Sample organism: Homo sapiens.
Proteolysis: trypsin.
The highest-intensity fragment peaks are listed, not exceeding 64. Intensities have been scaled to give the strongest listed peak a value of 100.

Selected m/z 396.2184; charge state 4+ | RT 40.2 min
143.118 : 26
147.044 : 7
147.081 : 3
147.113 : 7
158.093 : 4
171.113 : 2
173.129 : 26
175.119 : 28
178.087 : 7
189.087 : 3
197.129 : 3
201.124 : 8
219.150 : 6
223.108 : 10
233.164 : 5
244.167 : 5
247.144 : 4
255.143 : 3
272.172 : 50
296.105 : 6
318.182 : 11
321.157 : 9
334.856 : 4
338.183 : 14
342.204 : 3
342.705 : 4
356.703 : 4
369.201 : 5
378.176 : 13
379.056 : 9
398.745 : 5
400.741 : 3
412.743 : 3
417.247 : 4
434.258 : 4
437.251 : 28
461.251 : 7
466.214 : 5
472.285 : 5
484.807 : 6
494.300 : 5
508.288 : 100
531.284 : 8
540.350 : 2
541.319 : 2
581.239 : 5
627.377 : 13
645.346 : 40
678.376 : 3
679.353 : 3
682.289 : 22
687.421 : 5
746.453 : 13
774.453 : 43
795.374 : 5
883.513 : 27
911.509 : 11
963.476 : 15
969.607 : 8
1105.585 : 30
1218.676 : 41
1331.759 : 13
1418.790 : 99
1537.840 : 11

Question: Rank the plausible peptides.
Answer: YSLIK[Methyl]GNFHAVYR
Assignment confidence: fairly confident

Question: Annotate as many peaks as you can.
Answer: 143.118: internal AV-CO | 158.093: y1-NH3+ | 171.113: internal AV | 173.129: internal SL-CO | 175.119: y1+ | 201.124: internal SL | 223.108: a2+ | 321.157: y2-NH3+ | 338.183: y2+ | 369.201: y9+++ | 437.251: y3+ | 461.251: internal K[Methyl]GNF | 508.288: y4+ | 645.346: y5+ | 963.476: y8+ | 1105.585: y9+ | 1218.676: y10+ | 1331.759: y11+ | 1418.790: y12+

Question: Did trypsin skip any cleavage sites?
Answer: There are none.

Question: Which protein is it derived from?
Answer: Protein S100-A8 (S100A8, P05109), residues 19 to 31.